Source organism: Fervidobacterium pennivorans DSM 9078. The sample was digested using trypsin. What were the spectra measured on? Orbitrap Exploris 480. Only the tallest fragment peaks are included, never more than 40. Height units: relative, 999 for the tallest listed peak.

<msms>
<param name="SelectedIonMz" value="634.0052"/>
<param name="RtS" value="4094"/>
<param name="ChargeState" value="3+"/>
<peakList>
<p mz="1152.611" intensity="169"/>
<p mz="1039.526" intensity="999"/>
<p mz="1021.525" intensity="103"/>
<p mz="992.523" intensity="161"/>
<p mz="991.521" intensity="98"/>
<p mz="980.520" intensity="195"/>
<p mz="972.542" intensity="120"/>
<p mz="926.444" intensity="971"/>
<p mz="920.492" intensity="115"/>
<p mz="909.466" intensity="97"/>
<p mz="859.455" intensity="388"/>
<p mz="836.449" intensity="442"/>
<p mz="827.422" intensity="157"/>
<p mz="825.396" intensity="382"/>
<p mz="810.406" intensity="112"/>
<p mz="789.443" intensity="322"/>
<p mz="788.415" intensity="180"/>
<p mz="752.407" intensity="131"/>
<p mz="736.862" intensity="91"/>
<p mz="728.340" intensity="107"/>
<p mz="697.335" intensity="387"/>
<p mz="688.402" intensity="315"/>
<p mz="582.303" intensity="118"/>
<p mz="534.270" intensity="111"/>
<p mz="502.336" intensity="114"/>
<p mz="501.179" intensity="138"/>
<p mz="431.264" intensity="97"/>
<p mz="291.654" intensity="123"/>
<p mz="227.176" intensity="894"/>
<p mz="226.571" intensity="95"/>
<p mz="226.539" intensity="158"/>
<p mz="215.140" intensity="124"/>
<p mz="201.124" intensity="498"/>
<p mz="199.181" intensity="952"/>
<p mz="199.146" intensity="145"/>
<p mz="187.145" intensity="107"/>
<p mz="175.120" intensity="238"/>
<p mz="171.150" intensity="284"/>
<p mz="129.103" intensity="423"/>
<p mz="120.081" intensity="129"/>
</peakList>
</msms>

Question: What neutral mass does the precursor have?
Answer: 1898.994 Da, obtained as 3 × (m/z − 1.00728).

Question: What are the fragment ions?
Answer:
- y1, 175.120
- y4, 502.336
- y6, 688.402
- y7, 789.443
- y8, 920.492
- y9, 991.521
- y15^2, 836.449
- b7, 810.406
- b9, 980.520
- a2, 201.124
- internal PVRND, 582.303

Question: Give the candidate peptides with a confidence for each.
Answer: DIPVRNDVAMTGEITLR
How sure: 99%
Apparently also in the isolation window: ILLTQYEMVR [z=2] - b2 227.176, y4 534.270, y5 697.335, y6 825.396, y7 926.444, y8 1039.526, y9 1152.611